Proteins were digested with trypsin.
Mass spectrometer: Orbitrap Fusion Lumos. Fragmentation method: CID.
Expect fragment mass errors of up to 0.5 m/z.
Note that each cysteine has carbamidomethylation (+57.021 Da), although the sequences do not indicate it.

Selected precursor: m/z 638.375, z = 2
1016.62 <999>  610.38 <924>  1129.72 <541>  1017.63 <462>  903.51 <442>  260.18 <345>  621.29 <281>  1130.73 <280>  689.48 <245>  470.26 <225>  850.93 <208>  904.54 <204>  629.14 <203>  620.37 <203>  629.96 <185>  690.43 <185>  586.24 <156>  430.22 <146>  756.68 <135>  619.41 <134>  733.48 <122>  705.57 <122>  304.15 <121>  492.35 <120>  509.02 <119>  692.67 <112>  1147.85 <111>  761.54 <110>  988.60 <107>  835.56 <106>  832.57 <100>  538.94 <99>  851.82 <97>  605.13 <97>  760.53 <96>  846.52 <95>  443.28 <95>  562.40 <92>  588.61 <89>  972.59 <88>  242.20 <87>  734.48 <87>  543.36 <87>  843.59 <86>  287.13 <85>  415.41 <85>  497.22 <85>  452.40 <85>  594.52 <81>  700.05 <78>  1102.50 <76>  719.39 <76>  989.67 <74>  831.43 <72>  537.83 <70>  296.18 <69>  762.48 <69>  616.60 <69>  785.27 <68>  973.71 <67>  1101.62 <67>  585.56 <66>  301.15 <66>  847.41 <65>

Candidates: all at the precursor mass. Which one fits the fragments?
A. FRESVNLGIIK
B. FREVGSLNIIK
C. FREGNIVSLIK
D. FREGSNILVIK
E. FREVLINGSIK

Option A, FRESVNLGIIK.

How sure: near certain, 99%
Ions assigned: 242.20 = y(2)-H2O, 260.18 = y(2), 287.13 = b(2)-NH3, 304.15 = b(2), 430.22 = y(4), 492.35 = a(4), 509.02 = b(9) 2+, 543.36 = y(5), 619.41 = b(5), 733.48 = b(6), 756.68 = y(7), 843.59 = y(8), 846.52 = b(7), 847.41 = b(7) isotope, 903.51 = b(8), 904.54 = b(8) isotope, 972.59 = y(9), 973.71 = y(9) isotope, 1016.62 = b(9), 1017.63 = b(9) isotope, 1101.62 = a(10), 1129.72 = b(10), 1130.73 = b(10) isotope